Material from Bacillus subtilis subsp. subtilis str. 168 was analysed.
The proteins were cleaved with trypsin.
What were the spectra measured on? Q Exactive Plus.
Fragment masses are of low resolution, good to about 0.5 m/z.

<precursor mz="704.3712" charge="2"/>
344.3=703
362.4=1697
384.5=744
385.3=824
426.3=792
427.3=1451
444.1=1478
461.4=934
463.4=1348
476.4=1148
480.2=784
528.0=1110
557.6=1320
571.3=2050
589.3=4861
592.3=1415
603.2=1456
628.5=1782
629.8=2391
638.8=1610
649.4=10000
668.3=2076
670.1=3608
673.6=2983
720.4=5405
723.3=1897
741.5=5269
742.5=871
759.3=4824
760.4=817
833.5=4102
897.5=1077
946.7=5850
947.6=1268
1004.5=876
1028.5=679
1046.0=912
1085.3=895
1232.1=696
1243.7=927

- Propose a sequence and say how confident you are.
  {"TSSSVLLAGETGTGK": "99%"}

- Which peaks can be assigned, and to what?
    344.3 y(4)-H2O
  362.4 y(4)
  463.4 y(5)
  592.3 y(6)
  649.4 y(7)
  720.4 y(8)
  741.5 b(8)-H2O
  742.5 b(8)-H2O iso1
  759.3 b(8)
  760.4 b(8) iso1
  833.5 y(9)
  946.7 y(10)
  947.6 y(10) iso1
  1243.7 b(14)-H2O

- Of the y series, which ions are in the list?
  y4, y5, y6, y7, y8, y9 and y10.

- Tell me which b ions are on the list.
  b8.

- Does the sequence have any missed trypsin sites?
  The peptide contains none.

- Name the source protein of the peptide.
  Transcriptional activator RocR (rocR, P38022), residues 163 to 177.